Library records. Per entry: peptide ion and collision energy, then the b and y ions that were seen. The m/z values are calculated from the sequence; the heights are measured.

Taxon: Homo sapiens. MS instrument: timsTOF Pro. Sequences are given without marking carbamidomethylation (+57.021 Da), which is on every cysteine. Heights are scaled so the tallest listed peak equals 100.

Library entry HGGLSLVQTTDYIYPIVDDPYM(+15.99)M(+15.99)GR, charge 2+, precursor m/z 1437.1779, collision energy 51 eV
    [565.309,34] (b6)
    [786.327,65] (y6)
    [792.436,63] (b8)
    [893.484,100] (b9)
    [901.354,49] (y7)
    [1109.559,38] (b11)
    [1272.622,39] (b12)
    [1325.586,30] (y11)

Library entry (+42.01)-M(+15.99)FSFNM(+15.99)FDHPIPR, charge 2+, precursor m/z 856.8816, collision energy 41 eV
    [272.172,44] (y2)
    [337.122,24] (b2)
    [385.256,28] (y3)
    [424.154,38] (b3)
    [482.309,78] (y4)
    [571.222,25] (b4)
    [619.367,100] (y5)
    [685.265,32] (b5)
    [734.394,16] (y6)
    [832.300,26] (b6)
    [881.463,30] (y7)
    [1028.498,50] (y8)
    [1094.396,20] (b8)
    [1142.541,24] (y9)
    [1231.455,19] (b9)
    [1289.609,19] (y10)

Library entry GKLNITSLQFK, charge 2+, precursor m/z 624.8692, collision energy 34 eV
    [294.181,81] (y2)
    [299.208,7] (b3)
    [413.251,7] (b4)
    [422.240,51] (y3)
    [526.335,46] (b5)
    [535.324,34] (y4)
    [622.356,57] (y5)
    [627.382,43] (b6)
    [714.414,54] (b7)
    [723.404,100] (y6)
    [827.499,30] (b8)
    [836.488,21] (y7)
    [950.531,73] (y8)
    [955.557,24] (b9)
    [1063.615,40] (y9)
    [1102.625,15] (b10)

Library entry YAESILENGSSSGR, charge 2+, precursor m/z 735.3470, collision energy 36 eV
    [235.108,48] (b2)
    [364.150,39] (b3)
    [451.182,46] (b4)
    [493.237,53] (y5)
    [550.258,100] (y6)
    [564.266,49] (b5)
    [664.301,79] (y7)
    [793.344,56] (y8)
    [906.428,55] (y9)
    [1019.512,22] (y10)
    [1064.490,10] (b10)
    [1106.544,26] (y11)
    [1306.623,11] (y13)

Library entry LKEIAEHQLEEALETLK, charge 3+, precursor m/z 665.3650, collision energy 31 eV
    [242.186,51] (b2)
    [260.197,71] (y2)
    [361.245,42] (y3)
    [371.229,60] (b3)
    [475.259,25] (b8++)
    [484.313,36] (b4)
    [490.287,36] (y4)
    [523.292,8] (y9++)
    [531.801,55] (b9++)
    [555.350,30] (b5)
    [587.322,45] (y10++)
    [596.322,36] (b10++)
    [603.371,35] (y5)
    [655.851,51] (y11++)
    [660.843,58] (b11++)
    [674.408,30] (y6)
    [684.393,73] (b6)
    [696.362,31] (b12++)
    [720.372,33] (y12++)
    [755.891,46] (y13++)
    [803.451,70] (y7)
    [812.433,96] (y14++)
    [821.452,14] (b7)
    [867.949,45] (b15++)
    [876.954,100] (y15++)
    [932.494,31] (y8)
    [941.002,60] (y16++)
    [949.510,32] (b8)
    [1045.578,58] (y9)
    [1062.594,25] (b9)
    [1173.636,41] (y10)

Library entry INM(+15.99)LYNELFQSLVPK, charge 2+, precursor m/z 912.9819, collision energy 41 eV
    [228.134,71] (b2)
    [244.166,100] (y2)
    [343.234,54] (y3)
    [375.170,58] (b3)
    [456.318,80] (y4)
    [488.254,92] (b4)
    [543.350,43] (y5)
    [651.317,49] (b5)
    [671.409,77] (y6)
    [765.360,48] (b6)
    [818.477,20] (y7)
    [894.403,41] (b7)
    [931.561,75] (y8)
    [1007.487,65] (b8)
    [1060.604,39] (y9)
    [1154.555,46] (b9)
    [1174.647,46] (y10)
    [1337.710,25] (y11)
    [1597.829,43] (y13)

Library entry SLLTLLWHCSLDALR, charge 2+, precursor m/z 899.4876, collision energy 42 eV
    [359.240,88] (y3)
    [415.255,70] (b4)
    [641.423,91] (b6)
    [674.383,81] (y6)
    [827.503,100] (b7)
    [834.414,67] (y7)
    [964.561,52] (b8)
    [971.473,52] (y8)
    [1157.552,97] (y9)
    [1270.636,31] (y10)

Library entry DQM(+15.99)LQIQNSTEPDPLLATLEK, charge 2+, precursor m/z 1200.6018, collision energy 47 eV
    [276.155,82] (y2)
    [391.128,14] (b3)
    [490.287,19] (y4)
    [504.212,45] (b4)
    [561.324,100] (y5)
    [632.271,68] (b5)
    [674.408,51] (y6)
    [745.355,35] (b6)
    [884.545,27] (y8)
    [987.456,64] (b8)
    [1096.625,32] (y10)
    [1225.667,46] (y11)
    [1304.579,63] (b11)
    [1326.715,50] (y12)

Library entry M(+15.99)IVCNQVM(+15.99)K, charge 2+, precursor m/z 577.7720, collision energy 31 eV
    [261.127,75] (b2)
    [294.148,70] (y2)
    [360.195,52] (b3)
    [393.217,66] (y3)
    [521.275,59] (y4)
    [635.318,51] (y5)
    [795.349,100] (y6)
    [894.417,65] (y7)
    [1007.501,47] (y8)

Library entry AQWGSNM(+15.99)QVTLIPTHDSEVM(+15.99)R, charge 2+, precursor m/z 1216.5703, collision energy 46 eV
    [322.154,100] (y2)
    [637.297,33] (y5)
    [644.279,100] (b6)
    [752.324,51] (y6)
    [791.314,54] (b7)
    [889.383,65] (y7)
    [919.373,42] (b8)
    [1087.484,90] (y9)
    [1200.568,45] (y10)
    [1232.573,76] (b11)
    [1345.657,22] (b12)
    [1641.827,26] (y14)

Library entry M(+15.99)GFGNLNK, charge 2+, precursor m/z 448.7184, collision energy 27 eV
    [261.156,38] (y2)
    [352.133,17] (b3)
    [374.240,27] (y3)
    [409.154,24] (b4)
    [488.283,6] (y4)
    [523.197,29] (b5)
    [545.304,100] (y5)
    [636.281,34] (b6)
    [692.373,26] (y6)
    [749.394,44] (y7)

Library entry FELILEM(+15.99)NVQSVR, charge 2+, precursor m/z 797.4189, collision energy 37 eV
    [274.187,37] (y2)
    [277.118,69] (b2)
    [361.219,69] (y3)
    [390.202,100] (b3)
    [489.278,51] (y4)
    [503.286,28] (b4)
    [588.346,26] (y5)
    [616.370,27] (b5)
    [702.389,17] (y6)
    [745.413,36] (b6)
    [849.425,50] (y7)
    [892.448,24] (b7)
    [978.467,53] (y8)
    [1006.491,13] (b8)
    [1091.551,27] (y9)
    [1105.560,27] (b9)
    [1204.635,20] (y10)
    [1317.719,6] (y11)

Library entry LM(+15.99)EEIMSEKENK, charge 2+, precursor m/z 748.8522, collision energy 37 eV
    [261.127,31] (b2)
    [261.156,36] (y2)
    [390.169,54] (b3)
    [390.198,100] (y3)
    [518.293,72] (y4)
    [519.212,91] (b4)
    [632.296,30] (b5)
    [647.336,68] (y5)
    [865.408,78] (y7)
    [978.492,72] (y8)
    [979.411,18] (b8)
    [1107.506,14] (b9)
    [1236.549,36] (b10)
    [1236.578,69] (y10)
    [1383.613,42] (y11)

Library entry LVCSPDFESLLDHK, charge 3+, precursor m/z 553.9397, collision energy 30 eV
    [213.160,36] (b2)
    [284.172,100] (y2)
    [373.190,21] (b3)
    [399.199,8] (y3)
    [512.283,23] (y4)
    [600.798,21] (y10++)
    [625.367,17] (y5)
    [644.314,34] (y11++)
    [672.302,51] (b6)
    [712.399,28] (y6)
    [724.330,52] (y12++)
    [819.371,23] (b7)
    [841.441,8] (y7)
    [988.510,14] (y8)
    [1103.537,7] (y9)
    [1200.589,40] (y10)
    [1287.622,30] (y11)